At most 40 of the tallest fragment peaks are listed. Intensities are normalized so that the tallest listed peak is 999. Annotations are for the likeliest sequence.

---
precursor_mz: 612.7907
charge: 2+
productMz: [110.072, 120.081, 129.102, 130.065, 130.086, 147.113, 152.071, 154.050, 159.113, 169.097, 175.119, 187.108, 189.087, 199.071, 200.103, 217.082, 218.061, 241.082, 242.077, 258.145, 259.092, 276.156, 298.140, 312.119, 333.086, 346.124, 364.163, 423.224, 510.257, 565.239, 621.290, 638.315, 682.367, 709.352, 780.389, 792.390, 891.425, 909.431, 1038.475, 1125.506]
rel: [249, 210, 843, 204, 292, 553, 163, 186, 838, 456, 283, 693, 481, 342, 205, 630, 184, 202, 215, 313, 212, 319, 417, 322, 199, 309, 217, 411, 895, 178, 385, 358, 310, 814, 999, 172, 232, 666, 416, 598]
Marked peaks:
120.081 → immonium F
129.102 → y1-H2O
130.086 → y1-NH3
147.113 → y1
159.113 → a2
169.097 → b2-H2O
187.108 → b2
189.087 → SE-CO internal
199.071 → SE-H2O internal
200.103 → AQ internal
217.082 → SE internal
241.082 → EE-H2O internal
258.145 → y2-H2O
259.092 → EE internal
276.156 → y2
298.140 → b3-H2O
346.124 → SEE internal
423.224 → y3
510.257 → y4
621.290 → y5-NH3
638.315 → y5
709.352 → y6
780.389 → y7
891.425 → y8-H2O
909.431 → y8
1038.475 → y9
1125.506 → y10
Assignment: VSEEAAQSFEK - 0.99
Modified residues: none
Chemical formula: C52H81N13O21
Mass error: -0.1 ppm
Cleavages seen: 10 of 10
Stretches of unproven order: none

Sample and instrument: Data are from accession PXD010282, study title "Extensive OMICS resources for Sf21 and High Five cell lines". Species listed for the study: Spodoptera frugiperda and Trichoplusia ni. Conditions of this sample: strain: Sf21; material: cells; extract: tryptic peptides, high pH reversed-phase prefractionated; method: MaxQuant Andromeda peak list, HCD FTMS. Peptides were generated by digestion with trypsin. These are deconvoluted peaks, so an ion of higher charge, the precursor included, can appear at its 1+ m/z.